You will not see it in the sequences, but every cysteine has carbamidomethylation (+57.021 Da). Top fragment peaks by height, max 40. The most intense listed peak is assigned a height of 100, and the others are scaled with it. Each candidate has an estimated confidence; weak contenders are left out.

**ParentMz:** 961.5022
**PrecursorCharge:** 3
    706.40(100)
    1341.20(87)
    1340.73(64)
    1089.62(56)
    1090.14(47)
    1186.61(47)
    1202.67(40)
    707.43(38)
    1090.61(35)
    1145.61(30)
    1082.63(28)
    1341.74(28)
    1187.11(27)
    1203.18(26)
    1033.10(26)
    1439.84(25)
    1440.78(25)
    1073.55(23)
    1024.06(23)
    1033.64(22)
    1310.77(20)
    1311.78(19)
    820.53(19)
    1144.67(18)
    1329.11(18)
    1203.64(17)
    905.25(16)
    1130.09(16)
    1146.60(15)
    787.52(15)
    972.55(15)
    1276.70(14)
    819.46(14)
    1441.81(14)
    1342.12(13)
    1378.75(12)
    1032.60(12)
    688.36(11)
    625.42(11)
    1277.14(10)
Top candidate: GIEVLLLSDRVDEWLTSHLPEFEGK
Estimated confidence: 90%
Mods: none; Precursor mass error: -0.5 ppm; Intensity explained: 27%; Backbone bonds with an ion: 6 of 24; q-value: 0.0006; Source protein: Chaperone protein HtpG (htpG, A0A1E7YLV1); Species: Acidithiobacillus caldus; Precursor neutral mass: 2881.485 Da
Identified fragments: 625.42 is b6+, 688.36 is y6-H2O+, 706.40 is y6+, 707.43 is y6+ isotope, 819.46 is y7+, 1032.60 is b18++, 1144.67 is y10+, 1310.77 is b12+, 1311.78 is b12+ isotope, 1439.84 is b13+, 1440.78 is b13+ isotope

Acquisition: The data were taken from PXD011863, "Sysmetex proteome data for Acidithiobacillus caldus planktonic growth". Sample from Acidithiobacillus caldus. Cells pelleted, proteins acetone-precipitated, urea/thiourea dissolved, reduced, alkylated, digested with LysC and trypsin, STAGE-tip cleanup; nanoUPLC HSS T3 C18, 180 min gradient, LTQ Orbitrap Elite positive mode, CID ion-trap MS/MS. The sample: material: planktonic cells. Protease for the digest: trypsin. Mass spectrometer: LTQ Orbitrap Elite. Fragments were measured at unit resolution, so match them within 0.5 m/z.